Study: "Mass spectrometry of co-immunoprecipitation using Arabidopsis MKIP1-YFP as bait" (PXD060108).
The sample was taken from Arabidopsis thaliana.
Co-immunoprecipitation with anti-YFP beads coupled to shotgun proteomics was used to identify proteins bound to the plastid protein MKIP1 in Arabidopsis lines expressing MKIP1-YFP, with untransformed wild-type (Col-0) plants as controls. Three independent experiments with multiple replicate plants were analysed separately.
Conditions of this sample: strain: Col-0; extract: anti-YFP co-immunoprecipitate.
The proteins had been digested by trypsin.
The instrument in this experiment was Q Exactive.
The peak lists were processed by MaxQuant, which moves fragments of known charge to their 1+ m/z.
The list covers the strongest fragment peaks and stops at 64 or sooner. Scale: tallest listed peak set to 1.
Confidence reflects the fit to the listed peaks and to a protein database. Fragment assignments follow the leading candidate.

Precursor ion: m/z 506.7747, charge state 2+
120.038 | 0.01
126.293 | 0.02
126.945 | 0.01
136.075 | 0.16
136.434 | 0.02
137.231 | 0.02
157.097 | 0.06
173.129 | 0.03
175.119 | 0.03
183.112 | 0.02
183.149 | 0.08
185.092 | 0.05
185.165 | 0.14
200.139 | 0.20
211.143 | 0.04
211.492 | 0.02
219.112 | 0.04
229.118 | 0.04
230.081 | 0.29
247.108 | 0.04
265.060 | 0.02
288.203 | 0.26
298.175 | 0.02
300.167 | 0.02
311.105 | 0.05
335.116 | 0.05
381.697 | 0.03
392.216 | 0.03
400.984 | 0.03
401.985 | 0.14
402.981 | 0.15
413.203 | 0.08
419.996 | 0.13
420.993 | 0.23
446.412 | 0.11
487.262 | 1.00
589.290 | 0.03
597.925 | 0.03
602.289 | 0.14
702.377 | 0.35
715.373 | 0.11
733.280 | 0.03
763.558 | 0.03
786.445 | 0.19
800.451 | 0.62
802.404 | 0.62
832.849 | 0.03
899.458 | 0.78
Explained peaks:
- 175.119: y1
- 487.262: y4
- 602.289: y5
- 715.373: y6
- 802.404: y7
- 899.458: y8
- 211.143: b2
- 298.175: b3
- 183.149: a2
- 157.097: int(PS-CO)
- 185.092: int(PS)
- 229.118: int(ID)
- 413.203: int(PSID)
Best candidate: LPSIDPNTR
Certainty: almost certain, 99%
Could also be: n/a
Modified residues: none
Molecular formula: C43H73N13O15
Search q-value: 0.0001
Observed mass: 1011.535 Da
Stretches of unproven order: P6-T8